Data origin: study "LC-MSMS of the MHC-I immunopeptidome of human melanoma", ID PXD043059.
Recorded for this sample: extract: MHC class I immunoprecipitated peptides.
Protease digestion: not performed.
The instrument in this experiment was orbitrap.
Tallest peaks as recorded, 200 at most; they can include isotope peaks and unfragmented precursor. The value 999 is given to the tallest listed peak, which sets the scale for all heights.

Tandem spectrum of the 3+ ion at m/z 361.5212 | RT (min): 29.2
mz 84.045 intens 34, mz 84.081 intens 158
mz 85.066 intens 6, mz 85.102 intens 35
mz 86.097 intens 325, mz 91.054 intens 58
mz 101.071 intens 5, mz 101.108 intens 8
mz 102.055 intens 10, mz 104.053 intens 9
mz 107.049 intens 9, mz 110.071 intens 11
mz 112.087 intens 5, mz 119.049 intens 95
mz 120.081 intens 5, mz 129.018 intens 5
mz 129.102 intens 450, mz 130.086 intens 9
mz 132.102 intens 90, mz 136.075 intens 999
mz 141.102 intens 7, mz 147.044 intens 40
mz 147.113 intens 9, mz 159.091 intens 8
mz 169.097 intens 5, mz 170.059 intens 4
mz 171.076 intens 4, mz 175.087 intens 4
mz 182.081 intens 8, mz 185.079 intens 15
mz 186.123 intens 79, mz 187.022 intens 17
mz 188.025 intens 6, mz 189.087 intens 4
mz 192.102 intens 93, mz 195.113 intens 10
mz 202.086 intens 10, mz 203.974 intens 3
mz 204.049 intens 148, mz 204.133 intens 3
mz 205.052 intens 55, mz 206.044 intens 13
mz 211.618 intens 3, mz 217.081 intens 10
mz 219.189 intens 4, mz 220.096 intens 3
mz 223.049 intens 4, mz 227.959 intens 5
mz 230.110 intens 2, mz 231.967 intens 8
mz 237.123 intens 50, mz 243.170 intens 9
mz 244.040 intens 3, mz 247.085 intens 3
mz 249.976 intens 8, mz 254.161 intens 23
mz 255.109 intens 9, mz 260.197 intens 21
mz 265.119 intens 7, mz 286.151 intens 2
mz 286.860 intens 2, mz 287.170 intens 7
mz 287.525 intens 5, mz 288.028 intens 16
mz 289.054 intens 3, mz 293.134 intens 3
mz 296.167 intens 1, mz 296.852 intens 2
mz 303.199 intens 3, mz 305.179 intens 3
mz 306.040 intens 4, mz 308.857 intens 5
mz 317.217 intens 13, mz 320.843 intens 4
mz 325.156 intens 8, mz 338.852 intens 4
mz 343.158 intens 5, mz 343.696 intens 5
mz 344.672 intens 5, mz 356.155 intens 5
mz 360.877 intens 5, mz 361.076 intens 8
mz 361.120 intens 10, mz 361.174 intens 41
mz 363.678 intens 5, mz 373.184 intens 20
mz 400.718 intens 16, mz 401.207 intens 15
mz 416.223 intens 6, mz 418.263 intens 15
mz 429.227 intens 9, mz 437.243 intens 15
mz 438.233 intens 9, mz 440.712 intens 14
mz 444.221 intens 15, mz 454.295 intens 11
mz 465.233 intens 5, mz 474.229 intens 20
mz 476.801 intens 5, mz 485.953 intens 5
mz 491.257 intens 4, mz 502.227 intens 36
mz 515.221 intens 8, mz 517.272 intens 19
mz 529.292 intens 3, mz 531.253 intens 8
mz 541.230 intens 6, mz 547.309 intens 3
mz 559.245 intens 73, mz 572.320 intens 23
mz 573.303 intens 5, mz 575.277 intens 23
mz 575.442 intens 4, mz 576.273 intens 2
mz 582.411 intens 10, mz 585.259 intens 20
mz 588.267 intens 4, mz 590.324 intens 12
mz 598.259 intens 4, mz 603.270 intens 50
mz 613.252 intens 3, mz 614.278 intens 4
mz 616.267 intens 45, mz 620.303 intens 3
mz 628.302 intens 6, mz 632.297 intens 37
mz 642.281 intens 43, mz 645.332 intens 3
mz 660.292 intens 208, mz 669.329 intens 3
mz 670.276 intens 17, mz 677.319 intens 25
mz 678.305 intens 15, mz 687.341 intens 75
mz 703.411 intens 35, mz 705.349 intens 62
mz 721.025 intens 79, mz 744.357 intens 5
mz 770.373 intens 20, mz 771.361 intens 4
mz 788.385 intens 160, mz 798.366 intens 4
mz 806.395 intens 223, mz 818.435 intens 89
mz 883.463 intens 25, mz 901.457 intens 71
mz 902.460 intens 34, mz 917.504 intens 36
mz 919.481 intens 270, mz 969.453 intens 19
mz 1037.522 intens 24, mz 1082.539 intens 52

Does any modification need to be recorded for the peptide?
Nope.

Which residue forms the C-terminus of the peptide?
L/I, leucine or isoleucine.

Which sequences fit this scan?
YTDRETGKL
Certainty: 99%

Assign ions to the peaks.
84.045 imm E-H2O
84.081 imm K-NH3
86.097 imm L/I
101.108 imm K
102.055 imm E
112.087 imm R-NH3
132.102 y1
136.075 imm Y
186.123 internal-GK
189.087 internal-TD-CO
217.081 internal-TD
237.123 a2
243.170 y2-NH3
260.197 y2
265.119 b2
286.151 internal-RE
287.170 internal-TGK
317.217 y3
343.696 y6-NH3++
373.184 internal-TDR
400.718 y7-H2O++
401.207 y7-NH3++
418.263 y4
444.221 internal-RETG
502.227 internal-TDRE
529.292 y5-H2O
547.309 y5
703.411 y6
818.435 y7
919.481 y8
1082.539 precursor

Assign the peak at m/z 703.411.
The ion y6 accounts for m/z 703.411: the last 6 residues (RETGKL), charge 1+.